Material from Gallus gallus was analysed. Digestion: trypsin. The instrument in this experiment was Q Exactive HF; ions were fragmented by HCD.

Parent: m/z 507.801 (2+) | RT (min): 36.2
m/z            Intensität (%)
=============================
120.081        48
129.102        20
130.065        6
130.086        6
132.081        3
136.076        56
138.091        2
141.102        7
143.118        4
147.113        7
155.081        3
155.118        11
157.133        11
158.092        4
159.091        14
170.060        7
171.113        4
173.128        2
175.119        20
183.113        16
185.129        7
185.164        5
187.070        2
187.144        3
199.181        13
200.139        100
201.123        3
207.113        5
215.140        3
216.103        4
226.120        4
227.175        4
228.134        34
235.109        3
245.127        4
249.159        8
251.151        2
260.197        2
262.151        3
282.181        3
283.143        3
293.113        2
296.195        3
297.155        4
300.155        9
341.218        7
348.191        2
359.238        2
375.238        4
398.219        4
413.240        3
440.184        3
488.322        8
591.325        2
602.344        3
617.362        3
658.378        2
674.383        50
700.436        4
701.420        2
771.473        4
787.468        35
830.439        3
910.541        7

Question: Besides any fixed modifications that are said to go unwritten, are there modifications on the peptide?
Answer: The answer is no.

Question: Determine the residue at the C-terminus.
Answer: Arginine, written R.

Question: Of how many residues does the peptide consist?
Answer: 9 residues.

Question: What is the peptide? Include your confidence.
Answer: QVLSDLAIR (prob. 90%)

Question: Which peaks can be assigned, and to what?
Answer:
  175.119 y1
  359.238 y3
  674.383 y6
  787.468 y7
  228.134 b2
  341.218 b3
  158.092 y1-17
  200.139 a2
  157.133 LA-28 internal
  173.128 LS-28 internal
  183.113 LS-18 internal
  185.129 LA internal
  201.123 LS internal
  300.155 DLA internal
  413.240 DLAI internal

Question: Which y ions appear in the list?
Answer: y1, y3, y6 and y7.

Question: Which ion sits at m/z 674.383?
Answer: m/z 674.383 is y6: the last 6 residues (SDLAIR), charge 1+.

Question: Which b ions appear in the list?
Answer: b2 and b3.

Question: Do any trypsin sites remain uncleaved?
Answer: No site was missed.